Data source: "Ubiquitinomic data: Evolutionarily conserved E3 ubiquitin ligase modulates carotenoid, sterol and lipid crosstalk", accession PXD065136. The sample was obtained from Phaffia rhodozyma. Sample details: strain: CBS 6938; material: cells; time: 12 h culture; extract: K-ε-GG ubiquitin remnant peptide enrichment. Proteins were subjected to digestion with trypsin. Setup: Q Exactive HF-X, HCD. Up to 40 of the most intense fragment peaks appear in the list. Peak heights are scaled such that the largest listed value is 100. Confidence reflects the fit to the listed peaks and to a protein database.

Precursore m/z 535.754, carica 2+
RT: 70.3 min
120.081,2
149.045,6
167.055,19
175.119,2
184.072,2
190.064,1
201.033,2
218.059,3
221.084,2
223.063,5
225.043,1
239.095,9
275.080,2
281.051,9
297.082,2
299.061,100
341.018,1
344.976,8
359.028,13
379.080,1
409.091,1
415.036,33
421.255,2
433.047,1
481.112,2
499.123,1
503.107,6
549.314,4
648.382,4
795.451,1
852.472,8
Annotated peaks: 120.081 [immonium F]
Rank 1: GGMMLFEASK
Confidence in the match: weak
Observed mass: 1069.493 Da
Further peaks fit a co-eluting peptide: GC(cam)GFVQFVR, charge 2, m/z 535.27; its peaks: 175.119 [y1]; 218.059 [b2]; 275.080 [b3]; 421.255 [y3]; 549.314 [y4]; 648.382 [y5]; 795.451 [y6]; 852.472 [y7]